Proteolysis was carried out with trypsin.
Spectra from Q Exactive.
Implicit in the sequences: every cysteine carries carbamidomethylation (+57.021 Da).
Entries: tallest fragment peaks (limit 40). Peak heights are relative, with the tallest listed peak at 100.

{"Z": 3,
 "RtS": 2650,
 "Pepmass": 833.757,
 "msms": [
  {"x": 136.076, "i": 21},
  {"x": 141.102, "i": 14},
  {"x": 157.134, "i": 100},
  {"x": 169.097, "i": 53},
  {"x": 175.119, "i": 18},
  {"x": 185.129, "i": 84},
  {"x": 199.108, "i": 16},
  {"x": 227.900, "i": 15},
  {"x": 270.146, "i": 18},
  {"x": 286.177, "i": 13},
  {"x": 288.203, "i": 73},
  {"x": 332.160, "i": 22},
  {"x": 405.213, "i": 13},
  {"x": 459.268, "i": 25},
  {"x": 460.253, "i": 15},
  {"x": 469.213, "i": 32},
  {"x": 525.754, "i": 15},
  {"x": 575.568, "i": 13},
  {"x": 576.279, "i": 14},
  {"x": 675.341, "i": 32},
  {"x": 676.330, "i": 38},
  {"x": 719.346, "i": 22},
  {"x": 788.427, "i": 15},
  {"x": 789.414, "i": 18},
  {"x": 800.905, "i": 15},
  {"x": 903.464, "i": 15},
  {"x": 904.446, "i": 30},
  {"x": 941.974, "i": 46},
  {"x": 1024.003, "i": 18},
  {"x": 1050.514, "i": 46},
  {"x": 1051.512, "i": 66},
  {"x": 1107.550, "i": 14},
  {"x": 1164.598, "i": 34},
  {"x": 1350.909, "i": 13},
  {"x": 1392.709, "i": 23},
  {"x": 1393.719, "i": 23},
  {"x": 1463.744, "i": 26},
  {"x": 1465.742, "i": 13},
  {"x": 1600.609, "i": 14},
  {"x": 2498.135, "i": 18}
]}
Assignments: 157.13 a2 | 185.13 b2 | 288.20 y2 | 1051.51 y9 | 169.10 PA internal | 941.97 y17(2+) | 1050.51 y19-NH3(2+) | 676.33 y6 | 1164.60 y10 | 904.45 y8 | 1463.74 y13 | 1393.72 y12+i | 1392.71 y12 | 332.16 PAY internal | 136.08 imm Y | 270.15 TPA internal | 175.12 y1 | 789.41 y7 | 199.11 TP internal | 903.46 b17-H2O(2+) | 460.25 y4 | 800.91 y14(2+) | 141.10 PA-CO internal | 1107.55 b11 | 286.18 b3
Likeliest peptide: AITPAYPANHADIIFDITDGN(deam)LR
Chance of being right: 98%
Close rivals: none
Mods: deamidation on N21
Cleavages seen: 14 of 22
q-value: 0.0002
Observed mass: 2498.249 Da